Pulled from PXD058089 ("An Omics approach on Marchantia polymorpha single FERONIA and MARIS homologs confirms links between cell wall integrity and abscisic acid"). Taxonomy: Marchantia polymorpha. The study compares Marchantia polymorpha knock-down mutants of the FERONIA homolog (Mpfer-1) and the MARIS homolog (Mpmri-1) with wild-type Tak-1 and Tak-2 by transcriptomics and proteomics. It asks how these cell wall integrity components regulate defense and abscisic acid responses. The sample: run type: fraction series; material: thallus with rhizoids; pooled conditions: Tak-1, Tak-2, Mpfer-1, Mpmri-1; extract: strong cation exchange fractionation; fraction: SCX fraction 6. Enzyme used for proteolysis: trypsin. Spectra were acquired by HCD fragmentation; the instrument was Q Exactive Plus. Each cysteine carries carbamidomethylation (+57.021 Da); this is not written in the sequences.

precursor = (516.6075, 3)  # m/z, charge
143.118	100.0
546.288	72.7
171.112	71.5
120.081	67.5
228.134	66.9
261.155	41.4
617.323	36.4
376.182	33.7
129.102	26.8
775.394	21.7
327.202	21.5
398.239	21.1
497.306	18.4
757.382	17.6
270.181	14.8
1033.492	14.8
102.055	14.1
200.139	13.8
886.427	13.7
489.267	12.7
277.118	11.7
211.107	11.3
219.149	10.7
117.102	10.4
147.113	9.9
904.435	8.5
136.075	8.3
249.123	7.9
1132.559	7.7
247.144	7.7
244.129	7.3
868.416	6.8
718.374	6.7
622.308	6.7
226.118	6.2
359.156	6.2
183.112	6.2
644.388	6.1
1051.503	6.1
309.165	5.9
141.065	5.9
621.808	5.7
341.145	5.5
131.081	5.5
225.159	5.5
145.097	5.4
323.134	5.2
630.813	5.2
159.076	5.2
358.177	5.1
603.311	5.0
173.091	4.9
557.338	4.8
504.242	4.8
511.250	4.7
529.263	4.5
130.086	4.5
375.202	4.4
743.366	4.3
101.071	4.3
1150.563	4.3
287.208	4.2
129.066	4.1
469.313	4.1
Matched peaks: 147.11 = y1+, 261.16 = y2+, 131.08 = y2++, 376.18 = y3+, 489.27 = y4+, 546.29 = y5+, 617.32 = y6+, 309.17 = y6++, 718.37 = y7+, 775.39 = y8+, 904.44 = y9+, 1051.50 = y10+, 1150.56 = y11+, 171.11 = b2+, 270.18 = b3+, 398.24 = b4+, 497.31 = b5+, 129.10 = y1-H2O+, 130.09 = y1-NH3+, 244.13 = y2-NH3+, 359.16 = y3-NH3+, 529.26 = y5-NH3+, 757.38 = y8-H2O+, 886.43 = y9-H2O+, 1033.49 = y10-H2O+, 1132.56 = y11-H2O+, 630.81 = y12-H2O++, 143.12 = a2+, 469.31 = a5+, 129.07 = AG internal, 141.07 = GT-H2O internal, 145.10 = TA-CO internal, 159.08 = GT internal, 173.09 = TA internal, 200.14 = VQ-CO internal, 219.15 = VF-CO internal, 228.13 = VQ internal, 247.14 = VF internal, 249.12 = FE-CO internal, 277.12 = FE internal, 327.20 = VVQ internal, 375.20 = QVF internal, 504.24 = QVFE internal, 101.07 = immonium Q, 102.06 = immonium E, 120.08 = immonium F
Proposed peptide: AVVQVFEGTAGIDNK
Probability correct: 99%
Alternatives: nothing close
Calculated monoisotopic mass: 1546.7991 Da; Mass error: +1.0 ppm; Matched intensity: 89%; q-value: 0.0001